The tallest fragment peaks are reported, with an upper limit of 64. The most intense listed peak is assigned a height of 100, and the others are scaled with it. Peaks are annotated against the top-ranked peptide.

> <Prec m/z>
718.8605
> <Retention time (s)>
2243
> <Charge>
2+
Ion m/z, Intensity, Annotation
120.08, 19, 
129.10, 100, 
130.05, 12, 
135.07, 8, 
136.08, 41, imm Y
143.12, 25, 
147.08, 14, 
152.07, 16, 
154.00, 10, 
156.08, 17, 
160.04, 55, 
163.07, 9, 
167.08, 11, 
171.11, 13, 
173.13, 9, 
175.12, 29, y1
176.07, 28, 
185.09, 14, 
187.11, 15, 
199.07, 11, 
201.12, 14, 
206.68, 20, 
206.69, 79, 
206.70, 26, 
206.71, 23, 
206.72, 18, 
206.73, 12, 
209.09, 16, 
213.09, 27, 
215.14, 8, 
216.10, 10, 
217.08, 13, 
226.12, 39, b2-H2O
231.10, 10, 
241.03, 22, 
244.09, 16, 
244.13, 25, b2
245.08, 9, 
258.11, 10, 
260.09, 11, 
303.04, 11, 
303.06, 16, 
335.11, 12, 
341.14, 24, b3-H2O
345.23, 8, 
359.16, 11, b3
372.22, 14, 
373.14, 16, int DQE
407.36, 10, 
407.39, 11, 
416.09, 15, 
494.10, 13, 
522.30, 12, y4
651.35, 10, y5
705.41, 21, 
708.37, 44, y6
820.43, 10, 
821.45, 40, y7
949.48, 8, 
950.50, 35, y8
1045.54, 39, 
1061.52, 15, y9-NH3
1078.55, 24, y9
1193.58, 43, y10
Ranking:
- DKDQELGEYLAR, 99%
Chemical formula: C61H97N17O23
Calculated mass: 1435.6943 Da
Mass error: +8.4 ppm
Matched intensity: 31%
Backbone bonds with an ion: 8 of 11
Taxon: Homo sapiens
Specificity: one end was not made by the enzyme

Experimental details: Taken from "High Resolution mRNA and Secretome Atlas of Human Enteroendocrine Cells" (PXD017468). The sample comes from Homo sapiens. The sample: material: organoid conditioned medium; treatment: forskolin; dose: 10 µM; time: 24 h secretion after 5 days differentiation; extract: 10 kDa filtrate, endogenous peptides. The protein sample was treated with trypsin for digestion. Fragmentation: HCD; instrument: Q Exactive HF.